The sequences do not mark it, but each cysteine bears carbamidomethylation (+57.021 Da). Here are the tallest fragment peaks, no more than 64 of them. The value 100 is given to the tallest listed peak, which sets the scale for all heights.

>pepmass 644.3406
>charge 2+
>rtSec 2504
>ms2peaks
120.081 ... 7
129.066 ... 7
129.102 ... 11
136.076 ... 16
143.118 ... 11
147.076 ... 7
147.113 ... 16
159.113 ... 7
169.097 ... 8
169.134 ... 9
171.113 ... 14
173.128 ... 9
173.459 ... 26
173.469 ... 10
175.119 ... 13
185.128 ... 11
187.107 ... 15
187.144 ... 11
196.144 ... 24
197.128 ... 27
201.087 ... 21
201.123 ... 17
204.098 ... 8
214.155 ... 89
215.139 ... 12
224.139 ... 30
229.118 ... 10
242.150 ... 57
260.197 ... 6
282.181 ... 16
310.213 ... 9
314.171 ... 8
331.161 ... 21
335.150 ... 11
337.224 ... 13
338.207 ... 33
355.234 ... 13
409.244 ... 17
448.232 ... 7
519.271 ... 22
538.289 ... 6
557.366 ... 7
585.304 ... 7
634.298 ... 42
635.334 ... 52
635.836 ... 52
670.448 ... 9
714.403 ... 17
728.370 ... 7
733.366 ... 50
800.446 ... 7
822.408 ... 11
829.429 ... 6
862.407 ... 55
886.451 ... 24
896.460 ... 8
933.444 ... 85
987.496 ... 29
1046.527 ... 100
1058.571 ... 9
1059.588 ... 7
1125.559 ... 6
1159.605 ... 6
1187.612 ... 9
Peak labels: y1 175.119, int LA 185.128, int AE 201.087, int EV-CO 201.123, a2 214.155, b2-H2O 224.139, int EV 229.118, b2 242.150, int LAE 314.171, y2 335.150, b3-H2O 337.224, b3-NH3 338.207, b3 355.234, b4-NH3 409.244, y3 448.232, y4 519.271, b5-NH3 538.289, y5 634.298, p-H2O(2+) 635.334, p-H2O(2+) 13C 635.836, y6 733.366, y7 862.407, y8 933.444, y9 1046.527, y10 1159.605
Proposed sequence: QILAEVDAICR
Confidence in the match: 0.99
Close rivals: none
Modified residues: only the fixed ones | Precursor mass error: +1.1 ppm | Matched intensity: 64% | Bonds covered: 10 of 10 | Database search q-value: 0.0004 | Precursor neutral mass: 1286.667 Da

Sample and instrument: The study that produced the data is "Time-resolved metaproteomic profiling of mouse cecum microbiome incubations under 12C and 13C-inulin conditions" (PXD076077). The enzyme used for digestion was trypsin. These are HCD spectra acquired on Orbitrap Fusion.